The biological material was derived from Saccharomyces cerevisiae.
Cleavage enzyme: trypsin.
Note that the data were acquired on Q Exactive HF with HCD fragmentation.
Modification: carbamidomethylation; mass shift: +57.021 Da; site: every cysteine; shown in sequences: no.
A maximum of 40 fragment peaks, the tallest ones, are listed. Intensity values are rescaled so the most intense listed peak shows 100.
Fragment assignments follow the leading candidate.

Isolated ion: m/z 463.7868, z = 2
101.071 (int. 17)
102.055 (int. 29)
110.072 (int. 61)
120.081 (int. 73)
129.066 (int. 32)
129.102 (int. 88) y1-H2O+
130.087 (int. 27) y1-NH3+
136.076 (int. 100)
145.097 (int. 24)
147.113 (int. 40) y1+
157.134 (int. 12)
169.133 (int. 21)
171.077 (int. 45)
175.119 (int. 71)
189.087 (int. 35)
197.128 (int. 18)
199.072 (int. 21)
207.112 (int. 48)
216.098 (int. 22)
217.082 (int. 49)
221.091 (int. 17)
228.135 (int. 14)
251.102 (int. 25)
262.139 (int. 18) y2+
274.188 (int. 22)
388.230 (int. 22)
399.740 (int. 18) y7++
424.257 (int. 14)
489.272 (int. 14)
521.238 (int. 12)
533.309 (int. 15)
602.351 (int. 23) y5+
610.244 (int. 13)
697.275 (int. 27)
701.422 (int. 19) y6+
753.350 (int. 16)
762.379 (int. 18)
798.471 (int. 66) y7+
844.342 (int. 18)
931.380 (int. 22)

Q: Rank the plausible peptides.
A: {"KPVLNLDK": "very strong"}